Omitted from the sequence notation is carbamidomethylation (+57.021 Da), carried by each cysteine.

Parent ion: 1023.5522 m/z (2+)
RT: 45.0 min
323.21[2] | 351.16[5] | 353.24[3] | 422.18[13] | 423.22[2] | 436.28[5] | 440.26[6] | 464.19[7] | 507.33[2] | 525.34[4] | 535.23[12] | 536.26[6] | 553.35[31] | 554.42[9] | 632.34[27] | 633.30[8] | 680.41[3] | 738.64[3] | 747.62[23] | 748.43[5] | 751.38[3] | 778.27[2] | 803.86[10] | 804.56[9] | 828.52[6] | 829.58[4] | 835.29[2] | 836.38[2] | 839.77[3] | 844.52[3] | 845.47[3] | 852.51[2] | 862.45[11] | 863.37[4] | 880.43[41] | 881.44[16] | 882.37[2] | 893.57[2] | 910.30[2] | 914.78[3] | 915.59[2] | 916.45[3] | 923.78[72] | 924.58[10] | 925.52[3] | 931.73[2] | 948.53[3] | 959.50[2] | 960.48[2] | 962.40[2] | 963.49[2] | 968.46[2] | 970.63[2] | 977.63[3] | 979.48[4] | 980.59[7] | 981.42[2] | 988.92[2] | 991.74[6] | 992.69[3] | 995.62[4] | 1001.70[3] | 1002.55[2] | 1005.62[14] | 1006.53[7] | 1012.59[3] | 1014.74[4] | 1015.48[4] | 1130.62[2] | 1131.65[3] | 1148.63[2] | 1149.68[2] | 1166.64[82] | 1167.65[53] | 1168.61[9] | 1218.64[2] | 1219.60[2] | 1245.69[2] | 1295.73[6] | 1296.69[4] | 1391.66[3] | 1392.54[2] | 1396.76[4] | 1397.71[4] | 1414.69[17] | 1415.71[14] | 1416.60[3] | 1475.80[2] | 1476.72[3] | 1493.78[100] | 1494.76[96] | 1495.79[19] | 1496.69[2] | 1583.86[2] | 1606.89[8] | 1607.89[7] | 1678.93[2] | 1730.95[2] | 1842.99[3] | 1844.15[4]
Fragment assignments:
1493.78 y(15)
1494.76 y(15)+i
1166.64 y(12)
923.78 y(19)^2
1167.65 y(12)+i
880.43 b(9)
553.35 b(6)
632.34 y(6) or b(7)-H2O
747.62 y(15)^2
1414.69 b(15)
881.44 b(9)+i
1415.71 b(15)+i
422.18 b(5)-H2O
535.23 b(6)-H2O or y(5)
862.45 b(9)-H2O
803.86 y(16)^2
554.42 b(6)+i
1606.89 y(16)
1607.89 y(16)+i
464.19 y(4)
440.26 b(5)
1295.73 y(13)
828.52 y(8)
351.16 b(4)-H2O
1397.71 b(15)-NH3
525.34 a(6)
1296.69 y(13)+i
995.62 y(10)-NH3
829.58 y(8)+i
1476.72 y(15)-NH3
1012.59 y(10)
751.38 b(8)
1131.65 b(12)
1842.99 b(19)
1475.80 y(15)-H2O
852.51 a(9)
1218.64 b(13)
423.22 b(5)-H2O+i
959.50 b(10)-H2O
1730.95 y(18)-H2O
1148.63 y(12)-H2O
Best hit: EAPAALPTEPGPSPVPAFLGK
Reliability: 99%
Molecular formula: C95H148N22O28 | Precursor error: +3.2 ppm | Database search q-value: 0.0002 | Observed mass: 2045.090 Da | Termini: one end was not made by the enzyme

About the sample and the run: Sample details: run type: standard; material: synthetic tryptic peptide pool. The peptide ions were fragmented by CID; the mass spectrometer was Orbitrap Fusion ETD. MS2 resolution: low (0.5 m/z tolerance). Material: synthetic peptides.